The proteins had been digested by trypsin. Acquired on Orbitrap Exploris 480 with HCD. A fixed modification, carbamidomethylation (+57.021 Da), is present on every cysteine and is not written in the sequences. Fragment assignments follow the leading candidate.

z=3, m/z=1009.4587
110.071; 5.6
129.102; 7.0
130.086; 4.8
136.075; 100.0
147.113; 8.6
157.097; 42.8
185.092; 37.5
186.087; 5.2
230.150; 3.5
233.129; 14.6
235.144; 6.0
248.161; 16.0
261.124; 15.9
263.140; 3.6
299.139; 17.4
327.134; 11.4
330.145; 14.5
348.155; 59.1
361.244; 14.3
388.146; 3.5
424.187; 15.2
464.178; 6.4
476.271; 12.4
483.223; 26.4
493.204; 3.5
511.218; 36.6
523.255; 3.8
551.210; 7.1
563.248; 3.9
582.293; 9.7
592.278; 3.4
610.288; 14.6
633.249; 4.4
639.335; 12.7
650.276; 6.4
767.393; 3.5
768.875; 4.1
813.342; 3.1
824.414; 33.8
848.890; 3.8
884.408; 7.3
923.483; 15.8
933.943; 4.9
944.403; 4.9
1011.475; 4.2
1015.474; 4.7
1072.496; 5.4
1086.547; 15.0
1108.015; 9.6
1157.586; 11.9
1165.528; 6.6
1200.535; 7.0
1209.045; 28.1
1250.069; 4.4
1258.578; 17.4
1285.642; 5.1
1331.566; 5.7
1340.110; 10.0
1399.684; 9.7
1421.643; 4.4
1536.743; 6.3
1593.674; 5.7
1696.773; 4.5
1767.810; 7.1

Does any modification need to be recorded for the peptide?
No.

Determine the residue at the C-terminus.
The residue is lysine (K).

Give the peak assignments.
110.071	imm(H)
129.102	y1-H2O+
130.086	y1-NH3+
136.075	imm(Y)
147.113	y1+
157.097	a2+
185.092	b2+
186.087	internal-AN
230.150	y2-H2O+
233.129	internal-PY-CO
235.144	internal-YV-CO
248.161	y2+
261.124	internal-PY
263.140	internal-YV
299.139	internal-YY-CO
327.134	internal-YY
330.145	b3-H2O+
348.155	b3+
361.244	y3+
388.146	internal-SDAN
424.187	internal-PYY
464.178	internal-DANY
476.271	y4+
483.223	a4+
493.204	b4-H2O+
511.218	b4+
523.255	internal-PYYV
582.293	a5+
592.278	b5-H2O+
610.288	b5+
639.335	y5+
767.393	y6+
768.875	y13++
824.414	y7+
848.890	y14++
884.408	y15++
923.483	y8+
933.943	y16++
1015.474	y17++
1072.496	y18++
1086.547	y9+
1108.015	y19++
1157.586	y10+
1165.528	y20++
1200.535	y21-NH3++
1209.045	y21++
1250.069	y22-NH3++
1258.578	y22++
1285.642	y11+
1340.110	y23++
1399.684	y12+
1421.643	y24++
1536.743	y13+
1696.773	y14+
1767.810	y15+

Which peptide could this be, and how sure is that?
1) SPYYVSDANYVACHNQAYVGQYDLTK, probability 0.99